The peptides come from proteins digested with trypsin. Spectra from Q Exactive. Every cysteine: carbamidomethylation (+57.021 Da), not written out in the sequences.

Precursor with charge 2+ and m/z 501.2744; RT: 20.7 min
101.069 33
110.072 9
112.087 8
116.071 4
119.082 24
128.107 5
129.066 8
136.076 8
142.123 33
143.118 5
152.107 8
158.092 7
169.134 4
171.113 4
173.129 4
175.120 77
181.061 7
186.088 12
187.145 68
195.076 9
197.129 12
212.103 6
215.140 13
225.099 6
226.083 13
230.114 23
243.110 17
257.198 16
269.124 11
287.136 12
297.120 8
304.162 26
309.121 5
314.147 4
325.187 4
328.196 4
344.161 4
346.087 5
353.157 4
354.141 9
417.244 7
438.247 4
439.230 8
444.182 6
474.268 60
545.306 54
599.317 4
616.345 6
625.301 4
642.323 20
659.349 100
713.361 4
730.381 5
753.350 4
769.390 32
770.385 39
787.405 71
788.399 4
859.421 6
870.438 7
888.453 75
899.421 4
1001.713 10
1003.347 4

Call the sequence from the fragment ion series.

Precursor m/z 501.2744, charge 2+, neutral mass 1000.534 Da.

Here is the y series, read from the C-terminus and starting from water plus a proton (19.018):
y1 175.120: +156.102 = R
y2 304.162: +129.042 = E
y3 417.244: +113.082 = L/I
y4 474.268: +57.024 = G
y5 545.306: +71.038 = A
y6 659.349: +114.043 = N
y7 787.405: +128.056 = Q
y8 888.453: +101.048 = T
From the last y ion to the intact peptide (MH+): 113.09 = L/I

The peptide ITQNAGIER is the match, with a theoretical mass of 1000.530 Da. Caveat: nothing in these steps tells L from I.

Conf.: almost certain, 99%
Fragment annotation:
112.087: imm(R-NH3)
129.066: int. AG
143.118: int. GI-CO
158.092: y1-NH3
171.113: int. GI
175.120: y1
186.088: int. NA
187.145: a2
197.129: b2-H2O
212.103: int. TQ-H2O
215.140: b2
230.114: int. TQ
243.110: int. QN
287.136: y2-NH3
304.162: y2
314.147: int. QNA
325.187: b3-H2O
417.244: y3
439.230: b4-H2O
474.268: y4
545.306: y5
642.323: y6-NH3
659.349: y6
769.390: y7-H2O
770.385: y7-NH3
787.405: y7
870.438: y8-H2O
888.453: y8